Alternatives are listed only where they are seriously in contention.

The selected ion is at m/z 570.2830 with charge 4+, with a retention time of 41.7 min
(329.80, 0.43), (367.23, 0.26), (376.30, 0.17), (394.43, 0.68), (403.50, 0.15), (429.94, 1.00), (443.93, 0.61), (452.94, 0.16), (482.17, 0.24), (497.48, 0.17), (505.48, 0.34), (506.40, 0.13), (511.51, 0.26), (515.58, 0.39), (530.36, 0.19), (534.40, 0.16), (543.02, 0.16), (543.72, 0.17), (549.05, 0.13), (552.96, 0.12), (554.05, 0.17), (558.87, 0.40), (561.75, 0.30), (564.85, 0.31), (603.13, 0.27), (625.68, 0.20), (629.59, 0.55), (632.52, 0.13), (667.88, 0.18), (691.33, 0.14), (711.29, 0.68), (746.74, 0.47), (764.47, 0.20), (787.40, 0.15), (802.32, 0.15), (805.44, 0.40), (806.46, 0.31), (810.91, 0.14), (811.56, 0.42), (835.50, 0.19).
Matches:
1. (+229.16)-HYQEAYLN(+0.98)GHAETPVYR | probable
Mods: a TMT 6/10/11-plex tag on the N-terminus and deamidation on N8
Calculated monoisotopic mass: 2277.1017 Da
Protein's organism: Homo sapiens
Stretches of unproven order: L7-N8, G9-H10, E12-T13, P14-R17
Peak annotations: 329.80 [b3^2+] | 367.23 [b1] | 394.43 [b4^2+] | 429.94 [b5^2+] | 482.17 [b10^3+] | 511.51 [b6^2+] | 515.58 [y9^2+] | 530.36 [b2] | 534.40 [y4] | 625.68 [b8^2+] | 629.59 [y11^2+] | 711.29 [y12^2+] | 746.74 [y13^2+] | 764.47 [y6] | 787.40 [b4] | 810.91 [y14^2+] | 835.50 [y7]

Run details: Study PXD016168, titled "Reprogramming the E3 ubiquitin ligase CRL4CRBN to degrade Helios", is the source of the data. In terms of species, the sample is from Homo sapiens. Sample details: run type: fraction series; strain: Jurkat; material: cells; health: T-cell acute lymphoblastic leukemia cell line; time: 4 hours; tmt channels: vehicle (DMSO) x3, ALV1 1 µM, ALV2 1 µM; fraction: 12. Digestion enzyme: trypsin. Instrument: Orbitrap Fusion Lumos (fragmentation by CID). Fragment tolerance: 0.5 m/z.